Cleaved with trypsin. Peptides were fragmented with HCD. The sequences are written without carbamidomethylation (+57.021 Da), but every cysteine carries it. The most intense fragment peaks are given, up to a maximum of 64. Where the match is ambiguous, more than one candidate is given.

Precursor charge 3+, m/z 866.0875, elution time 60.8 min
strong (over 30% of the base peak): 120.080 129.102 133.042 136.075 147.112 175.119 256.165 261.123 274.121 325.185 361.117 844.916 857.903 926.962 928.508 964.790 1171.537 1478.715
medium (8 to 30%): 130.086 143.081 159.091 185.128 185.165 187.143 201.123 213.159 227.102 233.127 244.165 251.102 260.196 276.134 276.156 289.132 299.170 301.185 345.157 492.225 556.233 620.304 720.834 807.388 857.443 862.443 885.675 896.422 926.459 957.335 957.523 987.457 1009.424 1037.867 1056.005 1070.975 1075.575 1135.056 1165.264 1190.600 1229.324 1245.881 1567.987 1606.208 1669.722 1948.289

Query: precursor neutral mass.
2595.241 Da, which is the difference m/z − 1.00728 multiplied by 3.

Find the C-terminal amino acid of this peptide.
K, that is, lysine.

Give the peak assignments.
147.112 is y1 +K | 260.196 is y2 +L | 187.143 is y3^2+ +I | 244.165 is y4^2+ +N | 301.185 is y5^2+ +N | 928.508 is y8 +PET | 1075.575 is y9 +F | 1190.600 is y10 +D | 1478.715 is y12 +CK | 926.459 is y15^2+ +PYI | 143.081 is b1 +(carb)-V | 256.165 is b2 +I | 129.102 is y1-H2O | 130.086 is y1-NH3 | 345.157 is int. ICA | 361.117 is int. CAE | 556.233 is int. PETNN | 120.080 is F immonium | 133.042 is C(cam) immonium | 136.075 is Y immonium | 926.962 is y15^2+ isotope

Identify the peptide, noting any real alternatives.
(carb)-VICAEEPYICKDFPETNNILK
Match probability: 99%
Could also be: none close